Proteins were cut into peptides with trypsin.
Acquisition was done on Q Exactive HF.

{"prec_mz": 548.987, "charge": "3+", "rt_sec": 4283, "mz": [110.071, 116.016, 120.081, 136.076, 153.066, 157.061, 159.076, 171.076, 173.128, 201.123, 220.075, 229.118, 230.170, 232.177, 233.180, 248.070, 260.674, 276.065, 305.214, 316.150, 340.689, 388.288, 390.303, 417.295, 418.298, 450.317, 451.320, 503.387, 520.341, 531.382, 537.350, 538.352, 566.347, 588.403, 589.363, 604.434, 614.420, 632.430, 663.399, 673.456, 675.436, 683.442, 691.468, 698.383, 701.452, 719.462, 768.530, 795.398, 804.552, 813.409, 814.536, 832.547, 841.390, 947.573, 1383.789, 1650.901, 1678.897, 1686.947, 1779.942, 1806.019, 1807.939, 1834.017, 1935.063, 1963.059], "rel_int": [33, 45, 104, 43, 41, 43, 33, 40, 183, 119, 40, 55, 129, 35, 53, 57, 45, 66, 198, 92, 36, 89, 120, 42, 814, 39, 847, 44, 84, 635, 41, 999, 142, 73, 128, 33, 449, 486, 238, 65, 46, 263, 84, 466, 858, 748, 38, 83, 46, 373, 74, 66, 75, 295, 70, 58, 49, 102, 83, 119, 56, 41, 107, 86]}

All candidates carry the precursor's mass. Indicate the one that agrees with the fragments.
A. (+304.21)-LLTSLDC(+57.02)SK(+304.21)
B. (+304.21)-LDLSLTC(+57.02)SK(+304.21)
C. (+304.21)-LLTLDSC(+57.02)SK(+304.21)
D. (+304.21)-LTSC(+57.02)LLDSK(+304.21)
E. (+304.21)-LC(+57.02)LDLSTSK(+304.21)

A, which is (+304.21)-LLTSLDC(+57.02)SK(+304.21). Matched ions (b and y): 10 for A, 5 for B, 7 for C, 3 for D and 3 for E.

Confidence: 99%
Labelled peaks: y1 +K(+304.21) = 451.320, y2 +S = 538.352, y3 +C(+57.02) = 698.383, y4 +D = 813.409, b1 +(+304.21)-L = 418.298, b2 +L = 531.382, b3 +T = 632.430, b4 +S = 719.462, b5 +L = 832.547, b6 +D = 947.573, y2-H2O = 520.341, y2-H2O++ = 260.674, y3-H2O++ = 340.689, y4-H2O = 795.398, b3-H2O = 614.420, b4-H2O = 701.452, b5-H2O = 814.536, a1 = 390.303, a2 = 503.387, a3 = 604.434, a4 = 691.468, a5 = 804.552, internal-SL-CO = 173.128, internal-SL = 201.123, internal-C(+57.02)S-CO = 220.075, internal-LD = 229.118, internal-C(+57.02)S = 248.070, internal-DC(+57.02) = 276.065, internal-SLD = 316.150, whole tag = 305.214